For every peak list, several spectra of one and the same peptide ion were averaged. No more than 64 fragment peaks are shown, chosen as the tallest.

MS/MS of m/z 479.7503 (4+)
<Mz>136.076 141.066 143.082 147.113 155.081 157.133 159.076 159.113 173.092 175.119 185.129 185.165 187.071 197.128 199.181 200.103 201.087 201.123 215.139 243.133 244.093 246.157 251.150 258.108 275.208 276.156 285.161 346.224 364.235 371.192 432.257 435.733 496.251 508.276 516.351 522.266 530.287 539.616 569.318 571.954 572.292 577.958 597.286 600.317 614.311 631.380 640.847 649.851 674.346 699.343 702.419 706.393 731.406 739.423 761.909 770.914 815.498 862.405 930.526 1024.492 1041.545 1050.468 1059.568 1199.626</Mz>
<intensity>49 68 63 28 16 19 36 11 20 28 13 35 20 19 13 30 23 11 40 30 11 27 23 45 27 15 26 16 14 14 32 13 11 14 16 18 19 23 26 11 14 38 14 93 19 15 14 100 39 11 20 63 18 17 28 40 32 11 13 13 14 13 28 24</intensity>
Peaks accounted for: 147.113 is y1, 275.208 is y2, 516.351 is y4, 631.380 is y5, 702.419 is y6, 815.498 is y7, 930.526 is y8, 1059.568 is y9, 530.287 is y9++, 143.082 is b2, 200.103 is b3
Hits:
#1 AAGAELVGM(cam)EDLADQIKK [80%]
#2 (cam)-AAGAELVGMEDLADQIKK [15%]
Protein: Large ribosomal subunit protein uL1 (rplA, P0A7L0); Species: Escherichia coli

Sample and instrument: Sampled organism(s): Escherichia coli. MS/MS fragmentation: HCD.